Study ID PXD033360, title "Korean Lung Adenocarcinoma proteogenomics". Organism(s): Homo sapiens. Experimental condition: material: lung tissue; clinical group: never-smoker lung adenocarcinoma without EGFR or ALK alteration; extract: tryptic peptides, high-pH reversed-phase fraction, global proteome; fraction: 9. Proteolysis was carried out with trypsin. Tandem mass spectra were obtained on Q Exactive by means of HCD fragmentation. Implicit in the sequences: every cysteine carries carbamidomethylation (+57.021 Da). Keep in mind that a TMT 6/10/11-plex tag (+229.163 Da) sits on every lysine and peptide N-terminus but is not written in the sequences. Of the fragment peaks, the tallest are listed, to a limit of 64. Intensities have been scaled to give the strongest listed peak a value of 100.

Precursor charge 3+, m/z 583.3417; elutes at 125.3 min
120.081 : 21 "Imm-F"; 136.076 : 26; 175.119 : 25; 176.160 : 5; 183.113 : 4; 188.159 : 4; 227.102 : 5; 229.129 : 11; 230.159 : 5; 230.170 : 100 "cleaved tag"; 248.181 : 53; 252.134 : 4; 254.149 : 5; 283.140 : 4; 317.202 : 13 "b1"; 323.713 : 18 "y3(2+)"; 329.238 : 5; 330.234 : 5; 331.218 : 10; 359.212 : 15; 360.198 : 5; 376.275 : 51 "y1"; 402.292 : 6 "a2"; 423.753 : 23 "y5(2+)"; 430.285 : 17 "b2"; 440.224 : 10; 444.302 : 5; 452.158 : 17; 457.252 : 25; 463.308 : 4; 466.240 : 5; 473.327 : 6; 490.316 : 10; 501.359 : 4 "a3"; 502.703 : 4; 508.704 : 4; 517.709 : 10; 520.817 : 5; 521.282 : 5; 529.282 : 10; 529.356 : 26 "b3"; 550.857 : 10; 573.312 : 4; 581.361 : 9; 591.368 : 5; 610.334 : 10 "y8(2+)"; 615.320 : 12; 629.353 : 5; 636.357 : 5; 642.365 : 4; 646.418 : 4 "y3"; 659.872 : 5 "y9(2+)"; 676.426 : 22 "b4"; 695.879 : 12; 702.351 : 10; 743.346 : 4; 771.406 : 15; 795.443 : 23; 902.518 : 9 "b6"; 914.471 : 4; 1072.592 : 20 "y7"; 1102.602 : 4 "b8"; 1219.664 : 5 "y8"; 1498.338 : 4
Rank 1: SLVFPEAENRK [near certain, 99%]
PTMs: only the fixed ones; Formula: C73[13C]8H132N18[15N]2O22; Precursor error: -0.1 ppm; Cleavages seen: 7 of 10; Neutral mass: 1747.003 Da